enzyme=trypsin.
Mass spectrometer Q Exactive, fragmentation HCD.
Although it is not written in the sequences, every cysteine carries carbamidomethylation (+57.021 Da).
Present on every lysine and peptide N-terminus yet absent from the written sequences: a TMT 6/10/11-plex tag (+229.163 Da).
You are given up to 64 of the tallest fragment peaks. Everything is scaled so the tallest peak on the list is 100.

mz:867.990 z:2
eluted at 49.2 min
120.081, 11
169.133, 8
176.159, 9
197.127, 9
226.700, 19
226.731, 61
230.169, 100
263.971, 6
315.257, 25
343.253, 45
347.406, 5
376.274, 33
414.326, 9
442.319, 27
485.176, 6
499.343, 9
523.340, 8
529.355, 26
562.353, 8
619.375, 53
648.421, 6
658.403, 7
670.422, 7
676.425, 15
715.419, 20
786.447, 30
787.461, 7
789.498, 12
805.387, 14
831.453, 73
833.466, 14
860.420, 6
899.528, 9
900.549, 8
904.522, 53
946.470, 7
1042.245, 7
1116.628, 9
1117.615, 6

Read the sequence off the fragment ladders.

The neutral mass calculated from the precursor m/z 867.990 and charge 2+ is 1733.965 Da.

Stepping through the y ions from the C-terminus, beginning from water plus a proton (19.018):
y1 376.274: +357.256 = K(+229.16)
y2 562.353: +186.079 = W
y3 619.375: +57.022 = G
y5 831.453: +212.078 = a gap consistent with D + P
y6 946.470: +115.017 = D
MH+ exceeds the last y ion by 788.50, corresponding to residues not identified by this step

b series read N-terminus first; origin at a proton (1.007):
b1 343.253: +342.246 = L/I with the terminal +229.16
b2 442.319: +99.066 = V
b3 529.355: +87.036 = S
b4 676.425: +147.070 = F
b5 789.498: +113.073 = L/I
b6 904.522: +115.024 = D

Combined: LVSFLD[212.078 Da]GWK. These steps give only the mass of each gap. L = Leu or Ile.

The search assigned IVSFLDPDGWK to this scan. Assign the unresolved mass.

- PD: calculated 212.080, observed 212.078
Total: 1733.976 Da calculated, 1733.965 Da from the precursor.

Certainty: very high
Peak identities: immonium F at 120.08, intact tag at 230.17, a1 at 315.26, b1 at 343.25, y1 at 376.27, a2 at 414.33, b2 at 442.32, b3 at 529.36, y2 at 562.35, y3 at 619.38, a4 at 648.42, b4-H2O at 658.40, b4 at 676.43, b5 at 789.50, y5 at 831.45, b6 at 904.52, y6 at 946.47, b8 at 1116.63, b8 isotope at 1117.62